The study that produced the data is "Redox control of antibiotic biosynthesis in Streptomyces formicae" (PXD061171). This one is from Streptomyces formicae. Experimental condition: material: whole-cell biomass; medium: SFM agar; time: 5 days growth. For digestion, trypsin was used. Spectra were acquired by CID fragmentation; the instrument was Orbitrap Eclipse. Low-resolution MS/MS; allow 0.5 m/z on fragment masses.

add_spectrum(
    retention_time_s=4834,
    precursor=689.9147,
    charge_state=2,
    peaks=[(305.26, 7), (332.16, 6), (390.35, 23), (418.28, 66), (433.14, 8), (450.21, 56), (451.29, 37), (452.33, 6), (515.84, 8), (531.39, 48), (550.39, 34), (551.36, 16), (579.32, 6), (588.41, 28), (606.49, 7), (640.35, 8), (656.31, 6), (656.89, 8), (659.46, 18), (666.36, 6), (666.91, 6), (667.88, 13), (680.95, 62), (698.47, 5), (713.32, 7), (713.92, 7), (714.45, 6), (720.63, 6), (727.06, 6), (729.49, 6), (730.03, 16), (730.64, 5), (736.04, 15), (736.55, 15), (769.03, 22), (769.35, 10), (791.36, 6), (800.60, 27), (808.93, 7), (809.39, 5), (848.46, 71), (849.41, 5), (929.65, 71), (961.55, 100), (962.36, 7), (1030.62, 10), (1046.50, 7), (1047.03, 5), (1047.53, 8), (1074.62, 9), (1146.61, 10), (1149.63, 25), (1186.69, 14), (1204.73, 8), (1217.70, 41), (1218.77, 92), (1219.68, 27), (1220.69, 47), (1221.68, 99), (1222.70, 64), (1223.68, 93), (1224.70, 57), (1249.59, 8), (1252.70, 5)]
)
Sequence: (tmtpro)-LIGVLETSSR, 99%
Molecular formula: C54[13C]7H108N14[15N]2O19
Calculated monoisotopic mass: 1377.8152 Da
Precursor mass error: -0.3 ppm
Share of listed intensity explained: 42%
Bond coverage: 7 of 9
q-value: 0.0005
Source protein: Putative secreted protein (KY5_2480, A0A291Q7H2)
Position in protein: 140-149
Taxon: Streptomyces formicae
Order not shown by the fragments: V4-L5
Matched peaks:
| m/z | ion |
|---|---|
| 961.55 | y9 |
| 848.46 | y8 |
| 929.65 | b6 |
| 418.28 | b1 |
| 680.95 | parent-H2O(2+) |
| 450.21 | y4 |
| 531.39 | b2 |
| 588.41 | b3 |
| 800.60 | b5 |
| 390.35 | a1 |
| 659.46 | a4 |
| 1186.69 | b9-H2O |
| 1030.62 | b7 |
| 433.14 | y4-NH3 |
| 1204.73 | b9 |
| 962.36 | y9+i |
| 579.32 | y5 |
| 332.16 | y3-NH3 |
| 791.36 | y7 |
| 849.41 | y8+i |